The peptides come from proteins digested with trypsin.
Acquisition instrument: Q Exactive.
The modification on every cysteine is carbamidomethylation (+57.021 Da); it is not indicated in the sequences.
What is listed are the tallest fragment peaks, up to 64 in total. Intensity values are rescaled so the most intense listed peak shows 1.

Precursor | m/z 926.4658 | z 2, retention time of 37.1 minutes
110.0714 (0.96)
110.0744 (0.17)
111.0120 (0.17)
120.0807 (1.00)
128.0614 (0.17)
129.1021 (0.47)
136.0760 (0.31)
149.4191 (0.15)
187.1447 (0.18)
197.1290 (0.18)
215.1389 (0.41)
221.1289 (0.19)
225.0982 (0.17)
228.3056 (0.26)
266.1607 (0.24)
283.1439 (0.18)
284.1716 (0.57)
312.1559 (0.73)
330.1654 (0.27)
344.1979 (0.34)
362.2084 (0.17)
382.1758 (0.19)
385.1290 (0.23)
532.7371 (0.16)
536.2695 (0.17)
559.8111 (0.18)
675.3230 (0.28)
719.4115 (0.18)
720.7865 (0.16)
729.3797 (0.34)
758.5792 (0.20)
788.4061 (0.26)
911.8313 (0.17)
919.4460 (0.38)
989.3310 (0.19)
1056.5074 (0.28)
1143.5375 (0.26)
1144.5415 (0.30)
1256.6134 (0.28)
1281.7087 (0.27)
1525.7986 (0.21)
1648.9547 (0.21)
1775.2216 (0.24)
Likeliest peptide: LTFYALSHMINNYHK
Estimated probability: 99%
Elemental formula: C86H126N22O22S
Monoisotopic mass: 1850.9138 Da
Error: +1.8 ppm
Residues the ladder does not order: L1-T2, Y4-A5, N11-Y13, H14-K15
Matched peaks:
- 110.07: imm(H)
- 120.08: imm(F)
- 129.10: y1-H2O
- 136.08: imm(Y)
- 187.14: a2
- 197.13: b2-H2O
- 215.14: b2
- 225.10: internal SH
- 266.16: y2-H2O
- 284.17: y2
- 344.20: b3-H2O
- 362.21: b3
- 382.18: internal FYA
- 675.32: y5
- 788.41: y6
- 919.45: y7
- 1056.51: y8
- 1143.54: y9
- 1144.54: y9+i
- 1256.61: y10